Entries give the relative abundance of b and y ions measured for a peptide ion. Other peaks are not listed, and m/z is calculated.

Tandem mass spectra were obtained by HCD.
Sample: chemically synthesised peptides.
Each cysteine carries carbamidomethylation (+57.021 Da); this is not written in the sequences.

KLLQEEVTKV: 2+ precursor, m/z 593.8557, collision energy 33
118.086 5 y1
242.186 32 b2
246.181 100 y2
347.229 53 y3
355.270 26 b3
446.297 21 y4
471.269 11 b8^2
483.329 11 b4
575.340 16 y5
612.372 21 b5
704.383 26 y6
741.414 53 b6
832.441 32 y7
840.483 79 b7
941.530 84 b8
945.525 90 y8
1058.609 42 y9
1069.625 5 b9

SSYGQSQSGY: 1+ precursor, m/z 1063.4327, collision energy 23
239.103 2 y2
326.135 11 y3
338.135 4 b3
395.156 6 b4
454.193 31 y4
523.215 58 b5
541.225 76 y5
610.247 37 b6
669.284 20 y6
726.305 68 y7
738.305 90 b7
825.337 100 b8
882.359 43 b9
889.369 90 y8
976.401 7 y9

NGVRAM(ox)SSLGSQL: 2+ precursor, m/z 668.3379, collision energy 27
132.102 6 y1
172.072 8 b2
260.160 39 y2
271.140 11 b3
347.193 14 y3
404.214 11 y4
410.193 14 b8^2
427.241 14 b4
466.735 8 b9^2
495.245 33 b10^2
498.278 6 b5
517.298 11 y5
538.761 28 b11^2
602.791 25 b12^2
645.314 22 b6
732.346 11 b7
819.378 39 b8
932.462 100 b9
989.483 67 b10
1065.536 8 y10
1076.515 69 b11
1204.574 6 b12

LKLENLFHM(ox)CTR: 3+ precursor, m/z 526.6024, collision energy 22
242.186 14 b2
355.270 2 b3
360.649 2 y5^2
434.184 1 y6^2
498.287 2 b8^2
547.747 7 y8^2
583.233 3 y4
612.268 12 y9^2
668.810 100 y10^2
720.292 5 y5
732.858 7 y11^2
867.360 2 y6

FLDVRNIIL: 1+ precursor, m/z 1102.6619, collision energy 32
261.160 3 b2
376.187 4 b3
628.414 4 y5
631.356 7 b5
727.482 100 y6
842.509 4 y7
858.483 3 b7
971.567 7 b8

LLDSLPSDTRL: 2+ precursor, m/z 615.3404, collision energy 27
132.102 4 y1
227.175 20 b2
342.202 10 b3
344.685 4 y6^2
389.251 11 y3
429.234 20 b4
542.318 9 b5
591.310 2 y5
688.362 100 y6
801.446 6 y7
888.479 9 y8
1003.505 24 y9
1116.589 2 y10

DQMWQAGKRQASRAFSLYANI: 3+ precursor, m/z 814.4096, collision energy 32
132.102 18 y1
159.095 6 imm W
244.093 100 b2
246.145 30 y2
317.182 5 y3
375.133 20 b3
561.213 6 b4
689.271 1 b5
748.902 3 y13^2
760.308 2 b6
772.381 2 b13^2
841.460 5 y15^2
876.979 16 y16^2
924.950 6 b16^2
941.008 19 y17^2
981.492 26 b17^2
1034.048 34 y18^2
1063.023 27 b18^2
1098.542 36 b19^2
1099.568 47 y19^2
1141.600 3 y10

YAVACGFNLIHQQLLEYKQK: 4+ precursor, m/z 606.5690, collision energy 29
147.113 5 y1
235.108 100 b2
275.171 9 y2
283.668 4 y4^2
334.176 26 b3
403.266 7 y3
404.732 3 y6^2
405.213 6 b4
552.314 3 y13^3
566.330 16 y4
589.332 4 y9^2
601.337 2 y14^3
620.344 8 y15^3
622.265 6 b6
657.862 31 y10^2
673.688 52 y16^3
695.372 22 y5
697.367 20 y17^3
714.404 25 y11^2
730.389 6 y18^3
751.864 5 b13^2
770.946 12 y12^2
808.456 15 y6
827.967 36 y13^2
883.377 2 b8
901.502 19 y14^2
930.012 95 y15^2
1010.028 31 y16^2
1045.546 22 y17^2
1049.599 4 y8
1177.658 8 y9
1314.716 7 y10